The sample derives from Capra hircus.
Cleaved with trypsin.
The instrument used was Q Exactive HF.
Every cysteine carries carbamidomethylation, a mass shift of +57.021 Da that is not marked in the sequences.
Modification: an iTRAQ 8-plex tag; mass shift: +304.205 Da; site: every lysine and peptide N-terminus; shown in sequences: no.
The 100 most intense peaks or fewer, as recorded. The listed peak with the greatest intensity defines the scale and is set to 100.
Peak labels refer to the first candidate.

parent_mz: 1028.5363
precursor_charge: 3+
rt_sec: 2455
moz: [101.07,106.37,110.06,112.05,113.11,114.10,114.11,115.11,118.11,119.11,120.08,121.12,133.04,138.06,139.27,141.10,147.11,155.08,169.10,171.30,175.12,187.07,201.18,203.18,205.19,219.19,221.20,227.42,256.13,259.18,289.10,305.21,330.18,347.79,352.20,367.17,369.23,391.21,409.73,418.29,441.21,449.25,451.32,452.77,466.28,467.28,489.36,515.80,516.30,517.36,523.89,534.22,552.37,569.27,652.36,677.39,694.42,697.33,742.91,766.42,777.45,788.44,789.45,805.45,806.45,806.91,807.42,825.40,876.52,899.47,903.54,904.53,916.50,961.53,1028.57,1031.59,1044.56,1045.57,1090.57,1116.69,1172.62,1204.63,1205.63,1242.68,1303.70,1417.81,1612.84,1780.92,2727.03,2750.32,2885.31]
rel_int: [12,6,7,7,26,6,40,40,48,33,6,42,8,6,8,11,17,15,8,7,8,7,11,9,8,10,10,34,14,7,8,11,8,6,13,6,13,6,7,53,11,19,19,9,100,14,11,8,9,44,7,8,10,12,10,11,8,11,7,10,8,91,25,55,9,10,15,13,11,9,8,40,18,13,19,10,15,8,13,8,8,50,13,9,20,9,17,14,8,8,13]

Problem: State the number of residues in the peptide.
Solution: Peptide length = 27 residues.

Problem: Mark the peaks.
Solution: 175.12 [y1], 369.23 [y3], 466.28 [y4], 788.44 [y8], 916.50 [y9], 1044.56 [y10], 1172.62 [y11], 1612.84 [y16], 806.91 [y16 2+], 1780.92 [y18], 418.29 [b1], 517.36 [b2], 677.39 [b3], 805.45 [b4], 904.53 [b5], 961.53 [b6], 1090.57 [b7], 1204.63 [b8], 1303.70 [b9], 352.20 [y3-NH3], 449.25 [y4-NH3], 899.47 [y9-NH3], 489.36 [a2], 876.52 [a5], 141.10 [PA-CO internal], 155.08 [PG internal], 169.10 [PA internal], 187.07 [GE internal], 256.13 [PGT internal], 289.10 [CQ internal], 441.21 [PGTGQ internal], 569.27 [PGTGQQ internal], 101.07 [imm Q], 133.04 [imm C(cam)], 305.21 [whole tag], 113.11 [reporter ion], 114.10 [reporter ion], 114.11 [reporter ion], 115.11 [reporter ion], 118.11 [reporter ion], 119.11 [reporter ion], 121.12 [reporter ion], 467.28 [y4 13C], 789.45 [y8 13C], 806.45 [b4 13C], 807.42 [y16 2+ 13C], 1045.57 [y10 13C], 1205.63 [b8 13C]

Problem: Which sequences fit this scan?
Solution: LVCQVGENVPAPGTGQQQQPGPAPPPR (99%)

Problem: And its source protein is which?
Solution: hypoxia-inducible factor-proline dioxygenase (EGLN1, A0A452ESS8), residues 56 to 82.

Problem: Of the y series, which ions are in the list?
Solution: y1, y3, y4, y8, y9, y10, y11, y16 and y18.

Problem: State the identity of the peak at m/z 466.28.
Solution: That peak, m/z 466.28, is y4: the last 4 residues (PPPR), charge 1+.